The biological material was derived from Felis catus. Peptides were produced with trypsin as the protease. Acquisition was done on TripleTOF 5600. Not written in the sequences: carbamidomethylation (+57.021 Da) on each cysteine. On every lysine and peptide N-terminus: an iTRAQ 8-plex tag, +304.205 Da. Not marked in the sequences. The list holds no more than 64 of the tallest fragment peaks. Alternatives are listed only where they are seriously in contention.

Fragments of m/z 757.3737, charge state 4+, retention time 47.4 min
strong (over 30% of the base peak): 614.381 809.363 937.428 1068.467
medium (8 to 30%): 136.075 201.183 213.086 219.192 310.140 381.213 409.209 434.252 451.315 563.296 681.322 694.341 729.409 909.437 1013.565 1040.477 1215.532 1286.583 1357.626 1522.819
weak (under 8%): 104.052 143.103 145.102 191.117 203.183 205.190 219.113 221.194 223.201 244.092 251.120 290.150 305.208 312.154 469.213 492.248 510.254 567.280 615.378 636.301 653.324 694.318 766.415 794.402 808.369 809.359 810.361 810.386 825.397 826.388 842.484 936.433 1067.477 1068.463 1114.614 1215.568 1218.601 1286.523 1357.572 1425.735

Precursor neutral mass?
3025.466 Da [(m/z − 1.00728) × 4].

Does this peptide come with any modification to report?
Negative.

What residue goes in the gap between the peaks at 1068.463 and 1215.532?
Observed 147.069, residue mass 147.068, matched to phenylalanine (F).

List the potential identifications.
EEMDQMFAAFPPDVTGNLDYK (prob. 99%)

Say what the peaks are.
104.05 imm. M | 136.08 imm. Y | 191.12 internal-FA-CO | 213.09 internal-PD | 219.11 internal-FA | 244.09 internal-DQ | 290.15 internal-FAA | 310.14 internal-PPD | 312.15 internal-PDV | 409.21 internal-PPDV | 434.25 b1 | 451.32 y1 | 510.25 internal-PPDVT | 563.30 b2 | 567.28 internal-PPDVTG | 614.38 y2 | 694.34 b3 | 729.41 y3 | 809.36 b4 | 810.36 b4 iso1 | 842.48 y4 | 937.43 b5 | 1013.57 y6 | 1068.46 b6 | 1114.61 y7 | 1215.53 b7 | 1286.58 b8 | 1357.63 b9 | 1425.74 y10 | 1522.82 y11